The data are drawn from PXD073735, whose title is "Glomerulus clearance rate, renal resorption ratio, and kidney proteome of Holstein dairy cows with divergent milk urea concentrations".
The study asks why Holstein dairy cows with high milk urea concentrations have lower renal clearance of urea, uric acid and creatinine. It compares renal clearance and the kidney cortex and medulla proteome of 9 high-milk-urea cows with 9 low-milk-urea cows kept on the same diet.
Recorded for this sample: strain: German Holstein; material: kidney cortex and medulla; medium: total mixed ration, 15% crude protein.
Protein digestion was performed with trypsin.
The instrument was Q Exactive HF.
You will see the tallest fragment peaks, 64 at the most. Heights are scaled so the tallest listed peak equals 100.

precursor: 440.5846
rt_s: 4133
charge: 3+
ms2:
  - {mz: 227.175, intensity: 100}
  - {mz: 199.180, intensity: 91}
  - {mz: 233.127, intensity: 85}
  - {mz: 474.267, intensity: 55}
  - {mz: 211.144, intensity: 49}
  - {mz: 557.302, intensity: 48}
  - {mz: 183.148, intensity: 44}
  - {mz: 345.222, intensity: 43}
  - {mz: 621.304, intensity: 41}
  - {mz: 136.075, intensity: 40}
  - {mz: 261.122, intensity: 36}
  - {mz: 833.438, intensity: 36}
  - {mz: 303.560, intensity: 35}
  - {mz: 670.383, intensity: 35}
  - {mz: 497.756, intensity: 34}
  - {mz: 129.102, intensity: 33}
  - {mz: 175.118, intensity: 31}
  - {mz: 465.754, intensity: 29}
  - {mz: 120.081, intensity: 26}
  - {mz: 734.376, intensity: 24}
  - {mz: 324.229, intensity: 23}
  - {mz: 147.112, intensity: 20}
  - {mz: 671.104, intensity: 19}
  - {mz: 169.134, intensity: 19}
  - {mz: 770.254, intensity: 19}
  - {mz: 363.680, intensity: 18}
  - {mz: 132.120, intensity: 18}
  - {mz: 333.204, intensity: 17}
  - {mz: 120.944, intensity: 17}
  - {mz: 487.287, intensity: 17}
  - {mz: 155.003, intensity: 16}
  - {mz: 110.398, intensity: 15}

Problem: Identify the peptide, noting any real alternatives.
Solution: LLVPYLM(ox)EAVR, very strong, 99%

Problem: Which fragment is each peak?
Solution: y1 = 175.118 | y3 = 345.222 | y4 = 474.267 | y5 = 621.304 | y6 = 734.376 | y8^2 = 497.756 | b2 = 227.175 | y5-CH4SO = 557.302 | y6-CH4SO = 670.383 | y8-CH4SO^2 = 465.754 | a2 = 199.180 | PY-CO internal = 233.127 | PY internal = 261.122 | Imm-Y = 136.075

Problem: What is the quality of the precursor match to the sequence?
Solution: Calc. m/z 440.5846, error +0.1 ppm.